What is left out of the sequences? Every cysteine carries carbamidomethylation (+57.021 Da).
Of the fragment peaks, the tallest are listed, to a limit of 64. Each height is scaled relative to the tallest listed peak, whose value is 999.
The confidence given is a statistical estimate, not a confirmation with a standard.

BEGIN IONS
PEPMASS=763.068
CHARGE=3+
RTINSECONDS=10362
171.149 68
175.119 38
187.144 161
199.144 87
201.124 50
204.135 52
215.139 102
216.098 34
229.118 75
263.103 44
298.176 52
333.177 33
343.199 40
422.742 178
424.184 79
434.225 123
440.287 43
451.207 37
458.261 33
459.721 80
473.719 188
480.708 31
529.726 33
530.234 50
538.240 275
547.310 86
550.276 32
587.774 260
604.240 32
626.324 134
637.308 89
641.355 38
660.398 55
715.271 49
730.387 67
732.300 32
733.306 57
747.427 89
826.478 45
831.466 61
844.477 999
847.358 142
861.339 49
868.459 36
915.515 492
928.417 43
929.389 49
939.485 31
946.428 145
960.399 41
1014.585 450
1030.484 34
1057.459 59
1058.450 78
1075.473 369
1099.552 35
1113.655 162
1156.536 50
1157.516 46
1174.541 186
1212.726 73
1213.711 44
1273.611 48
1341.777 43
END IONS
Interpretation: TIQDM(ox)QNVEVVVAPSLLTEGK (prob. 99%)
Calculated mass: 2286.1777 Da | Explained intensity: 68% | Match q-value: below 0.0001
Explained peaks:
204.14 y2
333.18 y3
434.23 y4
547.31 y5
660.40 y6
747.43 y7
844.48 y8
422.74 y8++
915.52 y9
458.26 y9++
1014.59 y10
1113.66 y11
1212.73 y12
215.14 b2
343.20 b3
847.36 b7
946.43 b8
1075.47 b9
1174.54 b10
1273.61 b11
928.42 b8-H2O
1057.46 b9-H2O
1058.45 b9-NH3
1156.54 b10-H2O
1157.52 b10-NH3
187.14 a2
171.15 VV-CO internal
199.14 VV internal
201.12 SL internal
229.12 VE internal
298.18 PSL internal
641.36 PSLLTE internal

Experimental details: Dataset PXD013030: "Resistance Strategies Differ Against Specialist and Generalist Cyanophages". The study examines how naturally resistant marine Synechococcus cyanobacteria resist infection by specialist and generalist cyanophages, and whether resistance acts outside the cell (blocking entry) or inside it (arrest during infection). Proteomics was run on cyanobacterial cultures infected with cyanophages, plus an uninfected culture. The sample: organism: Synechococcus; treatment: cyanophage infection. Protease for the digest: trypsin. Instrument: Q Exactive (fragmentation by HCD).